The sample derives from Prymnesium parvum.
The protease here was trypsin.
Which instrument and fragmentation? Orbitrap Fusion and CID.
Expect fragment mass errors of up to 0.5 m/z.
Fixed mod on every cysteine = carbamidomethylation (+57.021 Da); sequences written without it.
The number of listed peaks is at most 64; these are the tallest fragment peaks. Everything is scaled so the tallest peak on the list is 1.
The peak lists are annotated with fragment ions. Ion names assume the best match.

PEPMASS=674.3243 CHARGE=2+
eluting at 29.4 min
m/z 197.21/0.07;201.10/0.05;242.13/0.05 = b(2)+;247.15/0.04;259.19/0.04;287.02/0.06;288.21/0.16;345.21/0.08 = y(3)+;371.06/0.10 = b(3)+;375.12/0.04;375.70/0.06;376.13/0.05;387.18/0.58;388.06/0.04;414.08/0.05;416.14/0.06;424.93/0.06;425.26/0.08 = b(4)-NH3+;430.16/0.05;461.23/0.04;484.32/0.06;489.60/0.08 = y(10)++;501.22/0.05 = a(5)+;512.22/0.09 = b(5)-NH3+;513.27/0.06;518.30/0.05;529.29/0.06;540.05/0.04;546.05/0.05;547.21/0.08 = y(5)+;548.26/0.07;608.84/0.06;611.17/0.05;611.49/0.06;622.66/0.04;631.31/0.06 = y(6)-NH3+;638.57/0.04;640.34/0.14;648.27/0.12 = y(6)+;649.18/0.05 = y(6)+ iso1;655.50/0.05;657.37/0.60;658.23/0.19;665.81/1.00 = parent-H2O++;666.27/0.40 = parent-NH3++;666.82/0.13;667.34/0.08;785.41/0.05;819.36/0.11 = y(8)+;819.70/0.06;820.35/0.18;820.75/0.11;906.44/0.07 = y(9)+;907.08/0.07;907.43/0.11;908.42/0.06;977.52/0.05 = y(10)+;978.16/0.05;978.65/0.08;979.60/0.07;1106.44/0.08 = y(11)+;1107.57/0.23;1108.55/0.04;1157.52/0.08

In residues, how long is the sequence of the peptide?
13 amino acid residues.

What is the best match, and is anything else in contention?
QLEASGNTSDAVR [99%]

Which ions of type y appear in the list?
y3, y5, y6, y8, y9, y10 and y11.

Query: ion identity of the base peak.
You are looking at parent-H2O++ at m/z 665.81, which corresponds to the whole peptide after loss of water.

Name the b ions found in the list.
b2 and b3.

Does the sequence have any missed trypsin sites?
There are none.